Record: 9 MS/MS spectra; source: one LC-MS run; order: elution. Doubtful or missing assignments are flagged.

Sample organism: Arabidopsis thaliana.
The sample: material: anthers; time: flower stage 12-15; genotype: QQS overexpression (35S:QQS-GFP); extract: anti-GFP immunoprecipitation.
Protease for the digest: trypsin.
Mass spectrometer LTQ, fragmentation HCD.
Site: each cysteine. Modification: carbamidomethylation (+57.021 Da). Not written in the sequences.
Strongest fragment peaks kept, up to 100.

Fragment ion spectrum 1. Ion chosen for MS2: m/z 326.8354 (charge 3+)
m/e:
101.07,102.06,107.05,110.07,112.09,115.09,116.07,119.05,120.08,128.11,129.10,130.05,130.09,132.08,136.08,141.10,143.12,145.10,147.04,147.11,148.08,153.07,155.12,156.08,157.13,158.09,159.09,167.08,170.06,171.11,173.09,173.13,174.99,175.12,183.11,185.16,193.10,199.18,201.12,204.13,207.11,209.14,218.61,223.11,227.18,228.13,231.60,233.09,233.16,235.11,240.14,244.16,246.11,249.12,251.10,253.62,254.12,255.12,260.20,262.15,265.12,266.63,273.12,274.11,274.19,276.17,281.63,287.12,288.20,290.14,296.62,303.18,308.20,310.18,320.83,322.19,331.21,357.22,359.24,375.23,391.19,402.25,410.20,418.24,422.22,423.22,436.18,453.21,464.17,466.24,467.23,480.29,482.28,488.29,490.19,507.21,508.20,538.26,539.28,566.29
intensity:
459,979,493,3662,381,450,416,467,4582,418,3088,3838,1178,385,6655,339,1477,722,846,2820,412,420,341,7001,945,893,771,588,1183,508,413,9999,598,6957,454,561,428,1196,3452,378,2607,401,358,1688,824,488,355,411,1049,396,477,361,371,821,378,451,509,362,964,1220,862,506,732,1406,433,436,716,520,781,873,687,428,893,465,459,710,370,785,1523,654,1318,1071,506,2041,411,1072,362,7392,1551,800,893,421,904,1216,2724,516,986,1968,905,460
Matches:
* EMHVGHLR - long shot
Labelled peaks: 175.12 is y1; 288.20 is y2; 482.28 is y4; 240.14 is y6 3+; 249.12 is b4 2+; 158.09 is y1-NH3; 102.06 is a1; 233.09 is a2; 320.83 is p-H2O 3+; 110.07 is imm(H); 112.09 is imm(R-NH3)

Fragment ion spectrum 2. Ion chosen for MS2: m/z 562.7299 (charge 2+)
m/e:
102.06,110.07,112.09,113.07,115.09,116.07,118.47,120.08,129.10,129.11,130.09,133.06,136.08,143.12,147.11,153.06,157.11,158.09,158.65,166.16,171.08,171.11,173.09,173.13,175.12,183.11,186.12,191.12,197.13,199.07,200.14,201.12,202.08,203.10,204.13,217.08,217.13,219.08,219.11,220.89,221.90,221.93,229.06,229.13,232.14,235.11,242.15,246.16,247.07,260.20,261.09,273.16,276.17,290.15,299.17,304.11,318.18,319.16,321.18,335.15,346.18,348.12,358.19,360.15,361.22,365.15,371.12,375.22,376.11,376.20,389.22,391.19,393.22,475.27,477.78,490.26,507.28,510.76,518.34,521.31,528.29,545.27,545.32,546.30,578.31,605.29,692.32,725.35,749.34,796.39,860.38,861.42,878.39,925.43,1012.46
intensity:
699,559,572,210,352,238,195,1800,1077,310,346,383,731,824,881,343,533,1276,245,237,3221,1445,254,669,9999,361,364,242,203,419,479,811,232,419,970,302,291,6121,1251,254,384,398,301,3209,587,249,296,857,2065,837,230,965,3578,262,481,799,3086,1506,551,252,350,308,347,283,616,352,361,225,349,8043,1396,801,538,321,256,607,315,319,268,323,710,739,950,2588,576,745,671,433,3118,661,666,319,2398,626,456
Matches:
* DMEGSDVDTR - near certain
Labelled peaks: 175.12 is y1; 276.17 is y2; 391.19 is y3; 490.26 is y4; 605.29 is y5; 692.32 is y6; 749.34 is y7; 878.39 is y8; 247.07 is b2; 376.11 is b3; 157.11 is y1-H2O; 158.09 is y1-NH3; 860.38 is y8-H2O; 229.06 is b2-H2O; 219.08 is a2; 348.12 is a3; 102.06 is imm(E); 112.09 is imm(R-NH3); 129.11 is imm(R)

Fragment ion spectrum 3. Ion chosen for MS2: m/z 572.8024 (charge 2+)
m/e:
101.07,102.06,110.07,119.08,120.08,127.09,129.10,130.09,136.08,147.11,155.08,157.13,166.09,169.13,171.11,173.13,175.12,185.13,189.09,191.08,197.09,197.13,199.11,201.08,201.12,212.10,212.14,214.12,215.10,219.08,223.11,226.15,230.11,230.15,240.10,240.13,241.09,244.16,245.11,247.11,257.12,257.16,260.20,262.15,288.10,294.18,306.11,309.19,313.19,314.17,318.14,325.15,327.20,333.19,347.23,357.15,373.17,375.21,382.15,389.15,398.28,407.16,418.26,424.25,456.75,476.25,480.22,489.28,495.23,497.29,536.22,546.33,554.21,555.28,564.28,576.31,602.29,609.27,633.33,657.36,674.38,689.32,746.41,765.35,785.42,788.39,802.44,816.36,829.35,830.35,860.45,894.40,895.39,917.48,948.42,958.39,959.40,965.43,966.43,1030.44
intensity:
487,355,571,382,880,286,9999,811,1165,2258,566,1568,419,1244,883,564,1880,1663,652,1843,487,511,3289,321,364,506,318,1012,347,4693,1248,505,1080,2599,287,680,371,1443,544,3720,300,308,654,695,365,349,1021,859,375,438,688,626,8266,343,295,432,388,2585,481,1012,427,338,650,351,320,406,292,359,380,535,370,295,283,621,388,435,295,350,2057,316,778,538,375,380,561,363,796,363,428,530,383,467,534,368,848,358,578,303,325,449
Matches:
* (ac)-ATQQQQSAIK - very likely
Labelled peaks: 147.11 is y1; 260.20 is y2; 418.26 is y4; 674.38 is y6; 802.44 is y7; 215.10 is b2; 129.10 is y1-H2O; 130.09 is y1-NH3; 657.36 is y6-NH3; 785.42 is y7-NH3; 456.75 is y8-H2O 2+; 197.09 is b2-H2O; 564.28 is p-NH3 2+; 101.07 is imm(Q)
Looks chimeric with: IAEGYEM(ox)ASR (2+, m/z 571.76): 175.12 is y1; 185.13 is b2; 262.15 is y2; 314.17 is b3; 333.19 is y3; 480.22 is y4; 829.35 is y7; 958.39 is y8

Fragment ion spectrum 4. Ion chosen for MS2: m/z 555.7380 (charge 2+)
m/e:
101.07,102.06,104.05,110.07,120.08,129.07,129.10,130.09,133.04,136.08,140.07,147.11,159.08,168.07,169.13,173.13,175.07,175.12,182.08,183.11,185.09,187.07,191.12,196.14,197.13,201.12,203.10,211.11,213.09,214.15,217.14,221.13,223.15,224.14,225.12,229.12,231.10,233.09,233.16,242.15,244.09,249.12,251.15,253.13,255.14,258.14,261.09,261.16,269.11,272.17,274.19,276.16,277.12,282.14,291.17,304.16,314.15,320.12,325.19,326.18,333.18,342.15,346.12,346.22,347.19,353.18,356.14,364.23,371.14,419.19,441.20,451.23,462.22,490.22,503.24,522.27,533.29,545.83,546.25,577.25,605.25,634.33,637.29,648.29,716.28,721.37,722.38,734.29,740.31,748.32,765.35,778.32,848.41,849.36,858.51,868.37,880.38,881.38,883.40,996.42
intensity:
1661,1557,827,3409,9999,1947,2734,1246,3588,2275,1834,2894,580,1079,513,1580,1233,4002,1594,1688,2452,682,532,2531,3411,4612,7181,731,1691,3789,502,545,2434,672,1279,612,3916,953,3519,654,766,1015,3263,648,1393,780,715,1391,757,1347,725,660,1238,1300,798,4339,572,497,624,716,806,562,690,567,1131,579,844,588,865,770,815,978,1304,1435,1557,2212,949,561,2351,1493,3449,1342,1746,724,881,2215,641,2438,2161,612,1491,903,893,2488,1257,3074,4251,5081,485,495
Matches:
* TEDQDAFER - near certain
Labelled peaks: 175.12 is y1; 304.16 is y2; 451.23 is y3; 522.27 is y4; 637.29 is y5; 765.35 is y6; 880.38 is y7; 231.10 is b2; 346.12 is b3; 748.32 is y6-NH3; 213.09 is b2-H2O; 203.10 is a2; 101.07 is imm(Q); 102.06 is imm(E); 120.08 is imm(F)
Looks chimeric with: QIGAYDDAEK (2+, m/z 555.26): 147.11 is y1; 242.15 is b2; 276.16 is y2; 347.19 is y3; 462.22 is y4; 577.25 is y5; 648.29 is b6; 740.31 is y6; 868.37 is y8

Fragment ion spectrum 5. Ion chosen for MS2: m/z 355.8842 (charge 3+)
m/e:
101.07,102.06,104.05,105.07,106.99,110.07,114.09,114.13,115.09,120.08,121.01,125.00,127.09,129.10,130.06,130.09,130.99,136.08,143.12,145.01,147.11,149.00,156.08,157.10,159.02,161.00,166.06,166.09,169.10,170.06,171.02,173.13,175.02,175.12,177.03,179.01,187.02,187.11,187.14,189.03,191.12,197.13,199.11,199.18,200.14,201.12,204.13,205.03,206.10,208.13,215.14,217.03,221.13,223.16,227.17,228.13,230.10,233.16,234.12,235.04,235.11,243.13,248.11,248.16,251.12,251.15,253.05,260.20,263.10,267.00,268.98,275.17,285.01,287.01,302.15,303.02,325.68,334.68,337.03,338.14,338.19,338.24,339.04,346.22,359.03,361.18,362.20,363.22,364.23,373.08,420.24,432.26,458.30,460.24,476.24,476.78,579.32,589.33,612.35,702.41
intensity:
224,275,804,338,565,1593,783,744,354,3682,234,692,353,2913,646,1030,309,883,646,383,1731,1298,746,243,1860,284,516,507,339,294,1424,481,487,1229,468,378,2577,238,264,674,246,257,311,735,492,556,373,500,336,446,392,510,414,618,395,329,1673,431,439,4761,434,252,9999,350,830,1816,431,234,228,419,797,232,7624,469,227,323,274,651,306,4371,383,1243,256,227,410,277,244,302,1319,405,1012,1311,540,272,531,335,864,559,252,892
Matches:
* LLHIINNTK - very likely
Labelled peaks: 147.11 is y1; 248.16 is y2; 362.20 is y3; 476.24 is y4; 589.33 is y5; 702.41 is y6; 420.24 is y7 2+; 476.78 is y8 2+; 227.17 is b2; 364.23 is b3; 129.10 is y1-H2O; 130.09 is y1-NH3; 346.22 is b3-H2O; 199.18 is a2; 110.07 is imm(H)

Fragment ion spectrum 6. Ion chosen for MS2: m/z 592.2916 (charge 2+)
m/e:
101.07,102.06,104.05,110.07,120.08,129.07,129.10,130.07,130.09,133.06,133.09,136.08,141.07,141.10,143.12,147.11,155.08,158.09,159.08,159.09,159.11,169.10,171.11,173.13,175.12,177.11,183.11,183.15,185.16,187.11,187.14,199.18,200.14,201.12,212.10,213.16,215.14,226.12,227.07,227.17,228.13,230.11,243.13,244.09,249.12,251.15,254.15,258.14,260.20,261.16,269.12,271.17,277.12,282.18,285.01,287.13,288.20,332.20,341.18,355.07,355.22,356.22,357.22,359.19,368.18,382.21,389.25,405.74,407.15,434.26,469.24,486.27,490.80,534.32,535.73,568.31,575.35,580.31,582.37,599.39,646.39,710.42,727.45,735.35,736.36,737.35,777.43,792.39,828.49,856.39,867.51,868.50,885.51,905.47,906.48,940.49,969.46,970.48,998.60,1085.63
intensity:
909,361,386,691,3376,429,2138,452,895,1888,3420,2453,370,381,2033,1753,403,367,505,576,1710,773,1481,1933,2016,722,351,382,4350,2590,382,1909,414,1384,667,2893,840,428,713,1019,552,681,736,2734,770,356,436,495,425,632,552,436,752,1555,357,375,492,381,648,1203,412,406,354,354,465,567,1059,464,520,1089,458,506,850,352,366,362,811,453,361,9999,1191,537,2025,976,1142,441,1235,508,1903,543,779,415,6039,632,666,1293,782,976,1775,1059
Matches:
* DQYMASSLLR - very likely
Labelled peaks: 175.12 is y1; 288.20 is y2; 575.35 is y5; 646.39 is y6; 777.43 is y7; 940.49 is y8; 244.09 is b2; 407.15 is b3; 158.09 is y1-NH3; 271.17 is y2-NH3; 227.07 is b2-NH3; 101.07 is imm(Q); 104.05 is imm(M); 136.08 is imm(Y)

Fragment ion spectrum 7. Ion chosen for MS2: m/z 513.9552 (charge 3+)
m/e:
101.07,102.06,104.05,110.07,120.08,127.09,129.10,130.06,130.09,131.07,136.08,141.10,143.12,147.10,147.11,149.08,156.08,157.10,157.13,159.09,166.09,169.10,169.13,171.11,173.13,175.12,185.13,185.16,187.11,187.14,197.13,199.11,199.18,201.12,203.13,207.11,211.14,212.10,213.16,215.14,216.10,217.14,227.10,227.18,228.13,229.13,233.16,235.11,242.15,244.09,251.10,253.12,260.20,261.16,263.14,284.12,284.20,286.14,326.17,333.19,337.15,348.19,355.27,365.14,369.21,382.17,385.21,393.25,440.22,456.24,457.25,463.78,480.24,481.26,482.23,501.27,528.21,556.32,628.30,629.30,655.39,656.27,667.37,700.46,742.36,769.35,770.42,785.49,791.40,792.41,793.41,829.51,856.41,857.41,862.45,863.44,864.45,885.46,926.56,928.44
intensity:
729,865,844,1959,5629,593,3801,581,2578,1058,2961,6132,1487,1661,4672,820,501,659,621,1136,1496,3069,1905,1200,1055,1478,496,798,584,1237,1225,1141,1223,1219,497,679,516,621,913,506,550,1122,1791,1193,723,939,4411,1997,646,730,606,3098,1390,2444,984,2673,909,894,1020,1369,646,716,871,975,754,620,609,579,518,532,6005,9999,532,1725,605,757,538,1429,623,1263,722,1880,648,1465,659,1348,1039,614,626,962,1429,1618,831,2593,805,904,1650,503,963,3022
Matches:
* QTTGIVGLDVVPNAR - very likely
Labelled peaks: 175.12 is y1; 457.25 is y4; 229.13 is y4 2+; 556.32 is y5; 655.39 is y6; 770.42 is y7; 501.27 is b5; 885.46 is b9; 440.22 is y4-NH3; 212.10 is b2-H2O; 101.07 is a1
Looks chimeric with: VPEVIEVLK (2+, m/z 513.31): 147.11 is y1; 197.13 is b2; 260.20 is y2; 326.17 is b3; 667.37 is b6; 700.46 is y6; 829.51 is y7; 926.56 is y8

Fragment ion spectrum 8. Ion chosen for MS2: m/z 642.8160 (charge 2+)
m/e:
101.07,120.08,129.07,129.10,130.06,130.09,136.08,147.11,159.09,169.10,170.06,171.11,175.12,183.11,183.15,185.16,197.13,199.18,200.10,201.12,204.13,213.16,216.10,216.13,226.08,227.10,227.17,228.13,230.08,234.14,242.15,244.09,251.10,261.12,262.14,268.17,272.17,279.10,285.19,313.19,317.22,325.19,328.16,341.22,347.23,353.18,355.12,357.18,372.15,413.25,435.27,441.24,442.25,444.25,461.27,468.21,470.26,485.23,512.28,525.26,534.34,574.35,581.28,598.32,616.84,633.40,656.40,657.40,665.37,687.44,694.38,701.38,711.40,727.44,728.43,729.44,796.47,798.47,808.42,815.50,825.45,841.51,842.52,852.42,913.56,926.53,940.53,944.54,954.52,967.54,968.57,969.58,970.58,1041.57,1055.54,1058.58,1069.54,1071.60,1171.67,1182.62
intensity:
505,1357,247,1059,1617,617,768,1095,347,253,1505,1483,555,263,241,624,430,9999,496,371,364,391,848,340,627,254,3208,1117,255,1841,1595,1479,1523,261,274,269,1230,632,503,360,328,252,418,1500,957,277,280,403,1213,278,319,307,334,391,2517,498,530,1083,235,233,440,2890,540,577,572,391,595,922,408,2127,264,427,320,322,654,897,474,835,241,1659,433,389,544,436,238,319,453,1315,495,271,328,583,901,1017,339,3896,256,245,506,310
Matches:
* NDDGSYVVLFR - very likely
Labelled peaks: 175.12 is y1; 435.27 is y3; 534.34 is y4; 633.40 is y5; 796.47 is y6; 442.25 is y7 2+; 940.53 is y8; 1055.54 is y9; 230.08 is b2; 120.08 is imm(F); 136.08 is imm(Y)
Looks chimeric with: LLNEQILNLSK (2+, m/z 642.88): 147.11 is y1; 227.17 is b2; 234.14 is y2; 341.22 is b3; 347.23 is y3; 461.27 is y4; 470.26 is b4; 574.35 is y5; 598.32 is b5; 687.44 is y6; 711.40 is b6; 815.50 is y7; 944.54 is y8; 1058.58 is y9; 1171.67 is y10

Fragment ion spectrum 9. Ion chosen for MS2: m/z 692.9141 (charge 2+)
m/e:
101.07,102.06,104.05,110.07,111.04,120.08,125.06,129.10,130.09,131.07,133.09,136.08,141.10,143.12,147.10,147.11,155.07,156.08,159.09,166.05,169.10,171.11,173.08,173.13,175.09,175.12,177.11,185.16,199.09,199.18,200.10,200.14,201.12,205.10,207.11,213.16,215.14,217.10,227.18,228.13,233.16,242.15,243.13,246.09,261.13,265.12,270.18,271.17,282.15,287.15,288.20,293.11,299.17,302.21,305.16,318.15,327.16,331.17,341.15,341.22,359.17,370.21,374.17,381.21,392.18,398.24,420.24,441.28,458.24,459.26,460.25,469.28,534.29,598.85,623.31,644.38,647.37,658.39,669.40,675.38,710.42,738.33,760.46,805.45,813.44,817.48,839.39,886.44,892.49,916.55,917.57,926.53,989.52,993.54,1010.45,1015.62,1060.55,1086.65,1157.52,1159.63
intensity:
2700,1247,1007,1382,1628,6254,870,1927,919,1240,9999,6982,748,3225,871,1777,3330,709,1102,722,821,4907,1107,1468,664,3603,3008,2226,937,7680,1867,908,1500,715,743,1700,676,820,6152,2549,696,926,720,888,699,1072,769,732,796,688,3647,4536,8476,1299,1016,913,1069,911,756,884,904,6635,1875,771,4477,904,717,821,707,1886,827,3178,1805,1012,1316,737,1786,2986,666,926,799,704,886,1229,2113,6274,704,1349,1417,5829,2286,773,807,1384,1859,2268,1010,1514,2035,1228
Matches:
* AVQAVVGILNSSVK - near certain
Labelled peaks: 147.11 is y1; 420.24 is y4; 534.29 is y5; 647.37 is y6; 760.46 is y7; 817.48 is y8; 916.55 is y9; 1015.62 is y10; 1086.65 is y11; 171.11 is b2; 299.17 is b3; 370.21 is b4; 469.28 is b5; 129.10 is y1-H2O; 130.09 is y1-NH3; 598.85 is y12-H2O 2+; 282.15 is b3-NH3; 143.12 is a2; 271.17 is a3; 270.18 is int AVV; 341.22 is int ILN; 398.24 is int VQAV; 101.07 is imm(Q)
Looks chimeric with: LLFGNTDYGDLR (2+, m/z 692.35): 175.12 is y1; 227.18 is b2; 288.20 is y2; 460.25 is y4; 623.31 is y5; 839.39 is y7; 1010.45 is y9; 1157.52 is y10